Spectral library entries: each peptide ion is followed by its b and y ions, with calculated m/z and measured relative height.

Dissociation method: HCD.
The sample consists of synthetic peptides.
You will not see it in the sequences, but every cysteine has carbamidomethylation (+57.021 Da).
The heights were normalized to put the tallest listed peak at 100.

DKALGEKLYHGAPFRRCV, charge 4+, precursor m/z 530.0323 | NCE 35
	118.0863   7 = y1
	244.1292   28 = b2
	278.1169   2 = y2
	315.1663   31 = b3
	367.1908   24 = y9+++
	417.7238   3 = y6++
	421.5452   8 = y10+++
	428.2504   19 = b4
	434.2180   2 = y3
	453.2423   5 = y7++
	459.2399   5 = y11+++
	481.7531   52 = y8++
	485.2718   4 = b5
	501.9382   19 = y12+++
	544.9525   5 = y13+++
	550.2825   81 = y9++
	563.9596   62 = y14+++
	578.3115   2 = b10++
	601.6543   65 = y15+++
	614.3144   9 = b6
	625.3333   85 = y16+++
	631.8142   100 = y10++
	688.3562   78 = y11++
	742.4094   5 = b7
	752.4037   40 = y12++
	816.9250   13 = y13++
	845.4357   63 = y14++
	855.4935   2 = b8
	901.9778   4 = y15++
	962.4989   2 = y8

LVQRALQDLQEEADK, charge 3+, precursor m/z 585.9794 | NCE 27
	147.1128   3 = y1
	213.1598   22 = b2
	262.1397   4 = y2
	284.6819   2 = b5++
	333.1768   6 = y3
	341.2183   4 = b3
	360.1639   3 = y6++
	405.2532   5 = b7++
	416.7060   4 = y7++
	462.2195   8 = y4
	462.7667   21 = b8++
	497.3195   3 = b4
	519.3087   3 = b9++
	538.2487   2 = y9++
	568.3566   7 = b5
	583.3380   2 = b10++
	591.2620   21 = y5
	681.4406   15 = b6
	708.3599   8 = y12++
	712.3806   11 = b12++
	719.3206   31 = y6
	772.3892   100 = y13++
	809.4992   6 = b7
	821.9234   25 = y14++
	832.4047   10 = y7
	924.5261   20 = b8
	947.4316   19 = y8
	1037.6102   5 = b9
	1075.4902   4 = y9

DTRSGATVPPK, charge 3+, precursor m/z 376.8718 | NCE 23
	147.1128   2 = y1
	171.1128   10 = y3++
	220.6470   5 = y4++
	244.1656   12 = y2
	259.1219   1 = b5++
	294.6404   2 = b6++
	341.2183   100 = y3
	345.1643   10 = b7++
	440.2867   10 = y4
	456.7667   4 = y9++
	517.2365   3 = b5
	541.3344   6 = y5
	588.2736   17 = b6
	689.3213   34 = b7
	788.3897   3 = b8

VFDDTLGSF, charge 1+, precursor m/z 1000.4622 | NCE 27
	166.0863   7 = y1
	247.1441   29 = b2
	253.1183   15 = y2
	310.1397   11 = y3
	362.1711   23 = b3
	423.2238   21 = y4
	477.1980   52 = b4
	524.2715   15 = y5
	578.2457   100 = b5
	691.3297   60 = b6
	748.3512   32 = b7
	754.3254   5 = y7
	835.3832   24 = b8
	901.3938   3 = y8

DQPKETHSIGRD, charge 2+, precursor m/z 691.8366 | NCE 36
	244.0928   31 = b2
	290.1459   2 = y2
	342.6748   3 = y6++
	347.1674   15 = y3
	393.1987   2 = y7++
	457.7200   5 = y8++
	460.2514   10 = y4
	521.7675   23 = y9++
	547.2834   31 = y5
	570.2938   100 = y10++
	598.2831   4 = b5
	625.3178   19 = b11++
	634.3231   3 = y11++
	684.3423   29 = y6
	785.3900   47 = y7
	836.3897   1 = b7
	914.4326   52 = y8
	1042.5276   17 = y9
	1139.5803   42 = y10

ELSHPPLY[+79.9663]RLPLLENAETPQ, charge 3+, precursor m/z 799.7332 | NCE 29
	147.0764   8 = y1
	244.1292   100 = y2
	345.1768   10 = y3
	467.2249   10 = b4
	869.9500   4 = b14++
	926.9715   5 = b15++
	962.4901   5 = b16++
	1027.0114   15 = b17++
	1077.5352   16 = b18++
	1078.0328   18 = y18++
	1286.6293   1 = b10

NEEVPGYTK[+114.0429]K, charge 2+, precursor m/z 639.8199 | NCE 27
	244.0928   29 = b2
	373.1354   45 = b3
	389.2507   2 = y2
	404.2216   7 = y6++
	472.2038   13 = b4
	490.2984   3 = y3
	653.3617   1 = y4
	710.3832   3 = y5
	807.4359   100 = y6
	906.5043   11 = y7
	1035.5469   8 = y8

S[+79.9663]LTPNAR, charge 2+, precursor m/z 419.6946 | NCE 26
	175.1190   6 = y1
	229.1295   8 = y4++
	246.1561   3 = y2
	279.6534   7 = y5++
	281.0897   11 = b2
	360.1990   11 = y3
	382.1374   15 = b3
	457.2518   100 = y4
	558.2994   34 = y5

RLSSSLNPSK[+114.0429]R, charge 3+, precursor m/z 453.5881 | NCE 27
	175.1190   2 = y1
	301.1745   43 = y4++
	358.1959   5 = y5++
	379.7114   1 = b7++
	417.2568   4 = y2
	444.2565   4 = b4
	504.2889   11 = y3
	531.2885   62 = b5
	601.3416   100 = y4
	644.3726   57 = b6
	715.3846   18 = y5
	758.4155   26 = b7

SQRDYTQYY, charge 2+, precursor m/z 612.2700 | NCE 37
	182.0812   60 = y1
	216.0979   13 = b2
	345.1445   33 = y2
	372.1990   13 = b3
	487.2259   40 = b4
	650.2892   37 = b5
	751.3369   43 = b6
	879.3955   100 = b7
	1042.4589   10 = b8

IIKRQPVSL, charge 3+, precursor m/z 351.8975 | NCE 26
	132.1019   100 = y1
	219.1339   69 = y2
	227.1754   34 = b2
	320.2187   12 = b5++
	368.7451   8 = b6++
	414.2585   21 = y7++
	415.2551   4 = y4
	418.2793   27 = b7++
	461.7953   64 = b8++
	470.8005   53 = y8++
	639.4301   21 = b5
	699.4148   4 = y6
	827.5098   2 = y7

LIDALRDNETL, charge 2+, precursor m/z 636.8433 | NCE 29
	132.1019   24 = y1
	227.1754   37 = b2
	233.1496   29 = y2
	342.2024   13 = b3
	413.2395   6 = b4
	456.2509   2 = b8++
	520.7722   6 = b9++
	571.2960   7 = b10++
	747.3632   7 = y6
	860.4472   11 = y7
	911.4945   5 = b8
	931.4843   19 = y8
	1040.5371   28 = b9
	1046.5112   100 = y9
	1141.5848   12 = b10
	1159.5953   12 = y10

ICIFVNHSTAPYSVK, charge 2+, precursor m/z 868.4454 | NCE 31
	147.1128   22 = y1
	246.1812   14 = y2
	274.1220   100 = b2
	333.2133   22 = y3
	387.2061   44 = b3
	495.2562   4 = y9++
	496.2766   5 = y4
	534.2745   13 = b4
	552.2776   6 = y10++
	572.2844   3 = b10++
	593.3293   60 = y5
	601.8118   6 = y11++
	633.3429   4 = b5
	664.3665   14 = y6
	675.3461   20 = y12++
	702.3425   1 = b12++
	731.8881   17 = y13++
	745.8585   1 = b13++
	747.3858   4 = b6
	765.4141   13 = y7
	811.9034   20 = y14++
	852.4462   38 = y8
	884.4447   8 = b7
	971.4767   10 = b8
	989.5051   28 = y9
	1072.5244   6 = b9
	1103.5480   42 = y10
	1143.5615   28 = b10
	1202.6165   22 = y11
	1349.6848   26 = y12
	1403.6776   4 = b12
	1462.7689   12 = y13
	1490.7097   3 = b13
	1589.7781   1 = b14

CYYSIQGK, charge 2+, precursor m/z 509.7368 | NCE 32
	147.1128   7 = y1
	204.1343   35 = y2
	324.1013   32 = b2
	332.1928   39 = y3
	348.1898   1 = y6++
	445.2769   22 = y4
	487.1646   11 = b3
	532.3090   56 = y5
	574.1966   3 = b4
	695.3723   100 = y6
	858.4356   15 = y7